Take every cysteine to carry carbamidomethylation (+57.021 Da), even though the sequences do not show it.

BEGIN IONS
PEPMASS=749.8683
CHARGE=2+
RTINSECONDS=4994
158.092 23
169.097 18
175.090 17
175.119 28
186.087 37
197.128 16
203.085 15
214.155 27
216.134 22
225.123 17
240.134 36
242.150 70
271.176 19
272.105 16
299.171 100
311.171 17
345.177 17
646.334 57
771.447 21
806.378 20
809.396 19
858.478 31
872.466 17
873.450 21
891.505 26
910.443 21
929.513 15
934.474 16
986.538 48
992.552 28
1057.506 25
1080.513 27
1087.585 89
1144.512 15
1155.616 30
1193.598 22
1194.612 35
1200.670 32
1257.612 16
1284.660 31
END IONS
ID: LQLSM(+15.99)TYPMSVGR
P(correct): 0.90
PTMs: oxidation on M5
Mass error: -6.6 ppm
Share of listed intensity explained: 28%
Bond coverage: 6 of 12
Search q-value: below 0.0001
Source protein: Alkyl hydroperoxide reductase C (SPO3383, Q5LN29)
Location: 141-153
Protein's organism: Ruegeria pomeroyi
Neutral mass: 1497.722 Da
Peak annotations: y1 = 175.119, y6 = 646.334, y7 = 809.396, y8 = 910.443, y10 = 1144.512, b2 = 242.150, y1-NH3 = 158.092, y10-CH4SO = 1080.513, y11-CH4SO = 1193.598, b2-NH3 = 225.123, a2 = 214.155
Another precursor seems to contribute: NALITGASGGIGGAIAR, 2+, precursor 749.92. Ions: b2 = 186.087, b3 = 299.171, y9 = 771.447, y10 = 858.478, y11 = 929.513, y12 = 986.538, y13 = 1087.585, y14 = 1200.670

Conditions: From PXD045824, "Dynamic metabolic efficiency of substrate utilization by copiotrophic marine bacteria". Species in the dataset: Alteromonas macleodii and Ruegeria pomeroyi DSS-3. The sample: strain: DSS-3; material: cells; medium: glucose + acetate. Proteins were cut into peptides with trypsin. Note that the instrument was Orbitrap Fusion.